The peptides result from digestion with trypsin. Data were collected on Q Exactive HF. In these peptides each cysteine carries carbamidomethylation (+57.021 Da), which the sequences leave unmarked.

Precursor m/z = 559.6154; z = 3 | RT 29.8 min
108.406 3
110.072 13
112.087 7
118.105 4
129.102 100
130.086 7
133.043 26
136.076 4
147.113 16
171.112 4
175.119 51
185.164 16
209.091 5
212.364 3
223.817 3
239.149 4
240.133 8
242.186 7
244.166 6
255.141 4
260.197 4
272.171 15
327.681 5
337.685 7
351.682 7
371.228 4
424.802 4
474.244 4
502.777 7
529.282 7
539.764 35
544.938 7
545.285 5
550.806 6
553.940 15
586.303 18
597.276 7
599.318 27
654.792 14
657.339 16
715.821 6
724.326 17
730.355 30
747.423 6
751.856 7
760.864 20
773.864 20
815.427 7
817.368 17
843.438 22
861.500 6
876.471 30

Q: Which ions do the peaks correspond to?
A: 175.119 y_1+, 539.764 y_9++, 730.355 b_6+, 599.318 b_5+, 133.043 C(cam) immonium, 843.438 b_7+, 773.864 y_13-NH3++, 586.303 y_5-NH3+, 724.326 y_12-NH3++, 817.368 y_7-NH3+, 657.339 y_6-NH3+, 185.164 a_2+, 553.940 precursor-NH3+++, 654.792 y_11++, 112.087 R-NH3 immonium, 597.276 y_10++, 529.282 y_4-NH3+, 337.685 y_6++, 751.856 b_13++, 474.244 y_8++

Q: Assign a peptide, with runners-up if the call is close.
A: IVRDDMLCAGNTRR
Conf.: 0.99

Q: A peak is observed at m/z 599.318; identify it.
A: m/z 599.318, ion b_5+, the first 5 residues (IVRDD), charge 1+.